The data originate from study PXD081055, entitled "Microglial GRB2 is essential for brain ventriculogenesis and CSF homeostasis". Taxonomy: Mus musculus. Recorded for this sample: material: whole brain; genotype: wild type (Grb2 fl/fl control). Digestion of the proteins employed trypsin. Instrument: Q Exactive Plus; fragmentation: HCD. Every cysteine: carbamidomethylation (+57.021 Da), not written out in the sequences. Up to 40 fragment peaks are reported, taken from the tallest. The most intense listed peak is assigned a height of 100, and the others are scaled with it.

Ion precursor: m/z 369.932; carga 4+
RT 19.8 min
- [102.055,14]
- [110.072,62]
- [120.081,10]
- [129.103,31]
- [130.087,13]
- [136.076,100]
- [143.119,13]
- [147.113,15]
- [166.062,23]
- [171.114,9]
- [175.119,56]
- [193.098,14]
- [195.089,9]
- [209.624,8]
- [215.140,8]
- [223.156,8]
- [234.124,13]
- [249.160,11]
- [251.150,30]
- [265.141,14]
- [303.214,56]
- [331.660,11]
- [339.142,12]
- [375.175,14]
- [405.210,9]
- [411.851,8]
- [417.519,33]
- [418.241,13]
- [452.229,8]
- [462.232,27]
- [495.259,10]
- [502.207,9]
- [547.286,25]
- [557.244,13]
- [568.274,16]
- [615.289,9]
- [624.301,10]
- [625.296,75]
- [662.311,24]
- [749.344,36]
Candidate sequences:
1) IIHGSGYSDEDKR (90%)
2) IIHGSGYSDEDRK (10%)
Modifications: none | Calculated monoisotopic mass: 1475.7005 Da | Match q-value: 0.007 | Protein: Guanine nucleotide-binding protein G(q) subunit alpha (Gnaq, P21279) | Residues: 61-73 | Observed mass: 1475.699 Da | Residues the ladder does not order: G4-Y7
Fragment annotation, assuming the first: Imm-E = 102.055; Imm-H = 110.072; Imm-Y = 136.076; y1 = 175.119; int. HG = 195.089; y3²⁺ = 209.624; int. IH-CO = 223.156; int. IH = 251.150; y4-H2O²⁺ = 265.141; y2 = 303.214; y5²⁺ = 331.660; int. HGSG = 339.142; y6²⁺ = 375.175; y11³⁺ = 417.519; y3 = 418.241; y4 = 547.286; y10²⁺ = 557.244; y5 = 662.311; y6 = 749.344